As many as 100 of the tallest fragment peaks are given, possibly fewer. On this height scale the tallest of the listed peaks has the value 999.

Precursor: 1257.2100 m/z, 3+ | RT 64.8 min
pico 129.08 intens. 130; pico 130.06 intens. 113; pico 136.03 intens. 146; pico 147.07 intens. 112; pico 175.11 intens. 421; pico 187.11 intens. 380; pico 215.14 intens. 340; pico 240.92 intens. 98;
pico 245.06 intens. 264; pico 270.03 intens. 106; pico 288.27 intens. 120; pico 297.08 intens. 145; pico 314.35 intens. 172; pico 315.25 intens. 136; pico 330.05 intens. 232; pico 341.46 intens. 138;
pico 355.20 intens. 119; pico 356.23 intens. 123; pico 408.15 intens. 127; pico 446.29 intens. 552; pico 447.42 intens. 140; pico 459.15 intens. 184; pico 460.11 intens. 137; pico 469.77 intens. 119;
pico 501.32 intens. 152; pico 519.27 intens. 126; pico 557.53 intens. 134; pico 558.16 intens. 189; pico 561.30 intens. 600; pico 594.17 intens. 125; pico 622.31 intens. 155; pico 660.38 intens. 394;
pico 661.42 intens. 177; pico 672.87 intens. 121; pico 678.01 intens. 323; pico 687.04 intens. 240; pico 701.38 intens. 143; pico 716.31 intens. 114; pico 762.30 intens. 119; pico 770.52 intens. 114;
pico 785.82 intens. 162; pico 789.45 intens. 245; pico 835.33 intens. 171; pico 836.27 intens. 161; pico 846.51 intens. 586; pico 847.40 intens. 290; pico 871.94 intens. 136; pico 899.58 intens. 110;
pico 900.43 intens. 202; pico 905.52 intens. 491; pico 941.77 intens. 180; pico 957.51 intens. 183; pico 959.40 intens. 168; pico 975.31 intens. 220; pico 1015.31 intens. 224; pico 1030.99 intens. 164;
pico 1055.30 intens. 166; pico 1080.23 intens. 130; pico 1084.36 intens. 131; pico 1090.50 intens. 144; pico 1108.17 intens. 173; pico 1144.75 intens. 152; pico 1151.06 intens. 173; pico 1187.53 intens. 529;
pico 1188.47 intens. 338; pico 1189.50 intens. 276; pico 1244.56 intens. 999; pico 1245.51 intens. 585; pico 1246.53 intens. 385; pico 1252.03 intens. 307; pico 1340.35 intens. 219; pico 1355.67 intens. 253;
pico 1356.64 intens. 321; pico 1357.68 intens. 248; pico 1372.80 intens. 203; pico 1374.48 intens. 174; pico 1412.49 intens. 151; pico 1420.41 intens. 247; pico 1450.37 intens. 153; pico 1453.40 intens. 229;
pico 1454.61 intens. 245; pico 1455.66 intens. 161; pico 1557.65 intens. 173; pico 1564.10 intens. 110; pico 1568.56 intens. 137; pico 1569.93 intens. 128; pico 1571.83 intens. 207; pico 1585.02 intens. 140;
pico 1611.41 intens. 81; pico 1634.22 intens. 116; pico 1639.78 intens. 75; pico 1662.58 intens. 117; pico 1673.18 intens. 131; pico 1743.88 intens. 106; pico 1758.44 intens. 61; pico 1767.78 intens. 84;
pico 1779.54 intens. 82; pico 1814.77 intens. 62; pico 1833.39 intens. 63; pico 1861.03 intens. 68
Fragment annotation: y1 +R 175.11, y2 +I 288.27, y4 +SA 446.29, y5 +D 561.30, y6 +V 660.38, y7 +E 789.45, y8 +G 846.51, y10 +DE 1090.50, y11 +P 1187.53, y12 +G 1244.56, y13++ +Q 687.04, y15 +GQ 1557.65, y17 +GE 1743.88, y18 +A 1814.77, b2 +VD 215.14, b5 +VDE 558.16, b11++ 678.01, b13 +VD 1568.56, y9-H2O 957.51, a2 187.11, imm. Y 136.03, y4 13C 447.42, y6 13C 661.42, y8 13C 847.40, y11 13C 1188.47, y12 13C 1245.51
Ranked matches:
#1 VDVDEYDENKFVDEEEAGEGQQGPDEGEVDSAIR, probability 99%
Matched intensity: 41%; Bonds covered: 18 of 33; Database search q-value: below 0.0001

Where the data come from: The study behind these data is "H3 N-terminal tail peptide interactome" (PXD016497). The material is from Xenopus laevis. The sample: material: egg extract; extract: biotinylated H3.3 N-terminal tail peptide pull-down, streptavidin beads. Digestion protease: trypsin. The spectra come from Orbitrap Fusion, and fragmentation was by HCD. The fragment scans are low resolution (about ±0.5 m/z).